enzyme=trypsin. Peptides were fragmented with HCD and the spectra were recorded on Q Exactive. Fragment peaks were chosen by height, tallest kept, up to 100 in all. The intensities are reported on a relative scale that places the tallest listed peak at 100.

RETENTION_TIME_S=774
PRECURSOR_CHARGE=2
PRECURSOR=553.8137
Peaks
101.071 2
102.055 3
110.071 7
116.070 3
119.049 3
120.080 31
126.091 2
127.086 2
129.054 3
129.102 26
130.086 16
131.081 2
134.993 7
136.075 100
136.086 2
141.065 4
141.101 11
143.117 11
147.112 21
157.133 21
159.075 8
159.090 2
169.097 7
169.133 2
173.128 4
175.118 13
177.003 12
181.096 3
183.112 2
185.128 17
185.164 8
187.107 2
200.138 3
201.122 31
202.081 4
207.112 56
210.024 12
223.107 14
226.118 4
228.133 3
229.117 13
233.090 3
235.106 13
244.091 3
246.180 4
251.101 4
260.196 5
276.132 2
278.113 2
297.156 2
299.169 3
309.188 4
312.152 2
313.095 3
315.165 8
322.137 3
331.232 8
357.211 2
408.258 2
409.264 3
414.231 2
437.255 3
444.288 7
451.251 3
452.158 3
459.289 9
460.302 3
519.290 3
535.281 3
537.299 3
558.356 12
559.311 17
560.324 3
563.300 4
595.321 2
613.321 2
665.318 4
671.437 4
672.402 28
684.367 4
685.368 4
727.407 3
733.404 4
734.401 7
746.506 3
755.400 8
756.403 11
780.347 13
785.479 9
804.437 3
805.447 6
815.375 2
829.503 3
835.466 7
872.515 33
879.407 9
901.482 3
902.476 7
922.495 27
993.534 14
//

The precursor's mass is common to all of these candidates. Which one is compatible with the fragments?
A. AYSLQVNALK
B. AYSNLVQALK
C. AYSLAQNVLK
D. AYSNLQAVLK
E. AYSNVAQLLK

B, sequence AYSNLVQALK. b and y ions with a match: 8 for A, 10 for B, 7 for C, 8 for D and 7 for E.

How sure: high, 99%
Annotated peaks:
m/z 147.112: y1 +K
m/z 260.196: y2 +L
m/z 331.232: y3 +A
m/z 459.289: y4 +Q
m/z 558.356: y5 +V
m/z 671.437: y6 +L
m/z 785.479: y7 +N
m/z 872.515: y8 +S
m/z 235.106: b2 +AY
m/z 322.137: b3 +S
m/z 129.102: y1-H2O
m/z 130.086: y1-NH3
m/z 207.112: a2
m/z 297.156: internal-SNL-H2O
m/z 299.169: internal-VQA
m/z 315.165: internal-SNL
m/z 414.231: internal-SNLV
m/z 101.071: Imm-Q
m/z 136.075: Imm-Y